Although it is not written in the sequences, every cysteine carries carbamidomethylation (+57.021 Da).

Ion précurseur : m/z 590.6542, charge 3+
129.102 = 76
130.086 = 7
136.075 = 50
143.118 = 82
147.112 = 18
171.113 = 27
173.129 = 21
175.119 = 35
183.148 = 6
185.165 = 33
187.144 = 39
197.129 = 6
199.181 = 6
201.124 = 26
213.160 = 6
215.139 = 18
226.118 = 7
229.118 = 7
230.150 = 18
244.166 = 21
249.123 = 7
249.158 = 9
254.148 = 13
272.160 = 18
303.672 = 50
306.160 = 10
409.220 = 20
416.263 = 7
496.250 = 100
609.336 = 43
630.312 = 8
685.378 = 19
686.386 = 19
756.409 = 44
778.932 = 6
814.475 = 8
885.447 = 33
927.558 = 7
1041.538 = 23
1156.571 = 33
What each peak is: 175.119 [y1], 409.220 [y3], 496.250 [y4], 609.336 [y5], 756.409 [y6], 885.447 [y7], 1041.538 [y9], 1156.571 [y10], 171.113 [b2], 272.160 [b3], 254.148 [b3-H2O], 143.118 [a2], 244.166 [a3], 173.129 [internal LS-CO], 187.144 [internal IT-CO], 197.129 [internal IT-H2O], 201.124 [internal LS], 215.139 [internal IT], 229.118 [internal VE], 230.150 [internal TK], 136.075 [imm(Y)]
First choice: GITLTKDGVEFLSYAR, confident, 99%
Modified residues: none
Molecular formula: C80H128N20O25
Matched intensity: 69%
Cleavages seen: 10 of 15
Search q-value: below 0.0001
Taxon: Streptococcus mutans
Observed mass: 1768.941 Da
Order not shown by the fragments: G1-I2, L4-K6, G8-V9, Y14-A15

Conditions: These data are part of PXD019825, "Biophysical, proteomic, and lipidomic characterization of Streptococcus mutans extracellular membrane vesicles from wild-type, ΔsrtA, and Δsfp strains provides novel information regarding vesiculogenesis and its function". The sample was taken from Streptococcus mutans serotype C. Sample conditions: material: cytoplasmic membrane; medium: Terleckyj defined medium; genotype: wild type. The proteins had been digested by trypsin. Instrument of acquisition: Q Exactive HF.